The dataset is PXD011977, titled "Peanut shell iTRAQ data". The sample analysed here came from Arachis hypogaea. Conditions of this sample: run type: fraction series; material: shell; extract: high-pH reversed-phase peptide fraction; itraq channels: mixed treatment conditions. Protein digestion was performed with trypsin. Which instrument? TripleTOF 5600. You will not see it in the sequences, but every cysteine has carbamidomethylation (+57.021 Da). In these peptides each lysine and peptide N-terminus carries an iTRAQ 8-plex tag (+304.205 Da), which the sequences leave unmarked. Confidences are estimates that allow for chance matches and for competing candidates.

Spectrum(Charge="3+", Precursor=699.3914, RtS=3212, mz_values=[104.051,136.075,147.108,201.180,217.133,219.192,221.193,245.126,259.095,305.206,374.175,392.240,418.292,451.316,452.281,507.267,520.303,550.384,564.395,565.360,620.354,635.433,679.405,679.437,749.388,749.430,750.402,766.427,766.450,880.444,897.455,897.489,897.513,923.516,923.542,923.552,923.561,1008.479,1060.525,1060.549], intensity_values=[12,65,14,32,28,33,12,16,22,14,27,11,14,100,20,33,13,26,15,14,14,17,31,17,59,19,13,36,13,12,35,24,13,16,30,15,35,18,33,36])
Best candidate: FLNSMYLPFEVK
P(correct): 99%
Competing matches: none close
PTMs: only the fixed ones
Theoretical neutral mass: 2095.1637 Da
Precursor mass error: -5.4 ppm
Intensity explained: 38%
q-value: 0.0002
Observed mass: 2095.152 Da
Peak identities:
* 451.32 = y1
* 550.38 = y2
* 679.44 = y3
* 923.55 = y5
* 452.28 = b1
* 565.36 = b2
* 679.41 = b3
* 766.45 = b4
* 897.49 = b5
* 1060.55 = b6
* 880.44 = b5-NH3
* 104.05 = imm(M)
* 136.08 = imm(Y)